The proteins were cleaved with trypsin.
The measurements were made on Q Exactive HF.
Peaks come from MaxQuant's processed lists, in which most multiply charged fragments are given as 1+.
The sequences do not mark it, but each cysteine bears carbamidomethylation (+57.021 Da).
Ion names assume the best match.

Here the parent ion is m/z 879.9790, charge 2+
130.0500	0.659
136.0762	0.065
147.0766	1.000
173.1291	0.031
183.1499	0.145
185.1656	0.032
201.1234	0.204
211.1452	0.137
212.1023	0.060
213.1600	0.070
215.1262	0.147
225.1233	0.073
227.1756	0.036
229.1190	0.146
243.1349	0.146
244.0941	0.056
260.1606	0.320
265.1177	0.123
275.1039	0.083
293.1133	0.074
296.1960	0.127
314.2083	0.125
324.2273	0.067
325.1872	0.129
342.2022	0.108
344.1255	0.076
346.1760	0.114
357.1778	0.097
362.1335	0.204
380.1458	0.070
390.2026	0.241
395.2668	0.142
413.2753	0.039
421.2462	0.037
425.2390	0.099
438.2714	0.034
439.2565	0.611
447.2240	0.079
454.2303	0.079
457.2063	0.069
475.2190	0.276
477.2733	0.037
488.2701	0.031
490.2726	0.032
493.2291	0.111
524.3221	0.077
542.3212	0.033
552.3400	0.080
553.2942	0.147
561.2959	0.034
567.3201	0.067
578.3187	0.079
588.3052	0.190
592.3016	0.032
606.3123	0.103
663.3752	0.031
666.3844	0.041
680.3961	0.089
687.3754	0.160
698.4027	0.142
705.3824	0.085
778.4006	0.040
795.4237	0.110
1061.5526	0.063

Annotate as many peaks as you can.
| m/z | ion |
|---|---|
| 147.0766 | y1 +Q |
| 260.1606 | y2 +I |
| 488.2701 | y4 +LD |
| 698.4027 | y6 +PL |
| 293.1133 | b2 +EY |
| 380.1458 | b3 +S |
| 493.2291 | b4 +L |
| 606.3123 | b5 +L |
| 705.3824 | b6 +V |
| 1061.5526 | b9 +LEN |
| 130.0500 | y1-NH3 |
| 243.1349 | y2-NH3 |
| 357.1778 | y3-H2O |
| 680.3961 | y6-H2O |
| 795.4237 | y7-NH3 |
| 275.1039 | b2-H2O |
| 362.1335 | b3-H2O |
| 475.2190 | b4-H2O |
| 588.3052 | b5-H2O |
| 687.3754 | b6-H2O |
| 265.1177 | a2 |
| 578.3187 | a5 |
| 173.1291 | SL-CO internal |
| 183.1499 | PL-CO internal |
| 185.1656 | LV-CO internal |
| 201.1234 | SL internal |
| 211.1452 | PL internal |
| 212.1023 | NP internal |
| 213.1600 | LV internal |
| 227.1756 | LL internal |
| 229.1190 | LD internal |
| 244.0941 | EN internal |
| 296.1960 | SLL-H2O internal |
| 314.2083 | SLL internal |
| 324.2273 | PLL internal |
| 325.1872 | NPL internal |
| 342.2022 | VLE internal |
| 413.2753 | SLLV internal |
| 438.2714 | NPLL internal |
| 439.2565 | PLLD internal |
| 454.2303 | LENP internal |
| 477.2733 | YSLL internal |
| 552.3400 | PLLDI internal |
| 136.0762 | imm. Y |

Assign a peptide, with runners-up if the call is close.
EYSLLVLENPLLDIQ
How sure: high, 99%

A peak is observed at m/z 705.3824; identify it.
The peak at m/z 705.3824 is b6: the first 6 residues (EYSLLV), charge 1+.

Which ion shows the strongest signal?
The m/z 147.0766 peak is y1, meaning the last residue (Q), charge 1+.

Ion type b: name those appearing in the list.
b2, b3, b4, b5, b6 and b9.